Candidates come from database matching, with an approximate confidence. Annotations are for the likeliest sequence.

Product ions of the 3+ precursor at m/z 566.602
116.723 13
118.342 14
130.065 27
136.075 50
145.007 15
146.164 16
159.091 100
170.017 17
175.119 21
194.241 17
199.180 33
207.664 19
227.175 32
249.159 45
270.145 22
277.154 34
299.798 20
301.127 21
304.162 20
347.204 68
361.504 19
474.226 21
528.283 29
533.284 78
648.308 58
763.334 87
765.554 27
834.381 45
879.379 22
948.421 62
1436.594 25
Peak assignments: 175.119 = y1, 347.204 = y3, 533.284 = y4, 648.308 = y5, 763.334 = y6, 834.381 = y7, 948.421 = y8, 277.154 = b2, 249.159 = a2, 301.127 = int WN, 136.075 = imm(Y), 159.091 = imm(W)
Proposed peptide: LYSSLWNADDWATR
Posterior probability: 0.98
Mods: none
Formula: C77H108N20O24
Calculated mass: 1696.7845 Da
Cleavages seen: 8 of 13
Neutral mass: 1696.784 Da

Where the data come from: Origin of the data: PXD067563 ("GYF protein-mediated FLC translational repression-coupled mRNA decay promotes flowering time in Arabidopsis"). The analysed material came from Arabidopsis thaliana. Sample conditions: material: seedlings; time: 1 week old; genotype: wild type; treatment: GFP-Trap pull-down; extract: GFP-Trap immunoprecipitate, on-bead digest. The peptides come from proteins digested with trypsin. Tandem mass spectra were obtained on Orbitrap Eclipse by means of HCD fragmentation.